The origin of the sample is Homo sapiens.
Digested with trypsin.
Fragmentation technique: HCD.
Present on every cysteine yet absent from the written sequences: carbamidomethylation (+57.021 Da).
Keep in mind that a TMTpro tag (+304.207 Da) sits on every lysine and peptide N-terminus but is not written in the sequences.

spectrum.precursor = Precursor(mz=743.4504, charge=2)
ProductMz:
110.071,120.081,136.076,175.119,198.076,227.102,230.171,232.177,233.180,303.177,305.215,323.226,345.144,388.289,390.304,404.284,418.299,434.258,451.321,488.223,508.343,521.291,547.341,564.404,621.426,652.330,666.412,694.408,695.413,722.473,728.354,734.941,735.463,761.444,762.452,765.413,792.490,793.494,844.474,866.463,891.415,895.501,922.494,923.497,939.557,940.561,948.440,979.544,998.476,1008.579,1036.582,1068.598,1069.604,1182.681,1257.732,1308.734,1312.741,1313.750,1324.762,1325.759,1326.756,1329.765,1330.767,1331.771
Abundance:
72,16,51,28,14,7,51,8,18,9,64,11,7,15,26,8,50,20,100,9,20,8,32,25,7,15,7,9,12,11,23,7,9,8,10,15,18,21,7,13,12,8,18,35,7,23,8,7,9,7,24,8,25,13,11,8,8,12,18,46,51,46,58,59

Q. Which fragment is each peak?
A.
y(1)+ 451.32
y(2)+ 564.40
y(4)+ 735.46
y(5)+ 792.49
y(6)+ 939.56
y(7)+ 1068.60
b(1)+ 418.30
b(2)+ 547.34
b(3)+ 694.41
b(6)+ 922.49
a(1)+ 390.30
a(3)+ 666.41
p-NH3++ 734.94
immonium F 120.08
intact tag 305.22

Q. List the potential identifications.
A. IEFGGNIK
Chance of being right: 99%
Not ruled out: none in contention
Another precursor seems to contribute: ESMLTLGK (2+, m/z 743.94): y(2)+ 508.34, b(2)+ 521.29, y(3)+ 621.43, b(3)+ 652.33, y(4)+ 722.47, b(4)+ 765.41, b(5)+ 866.46, b(6)+ 979.54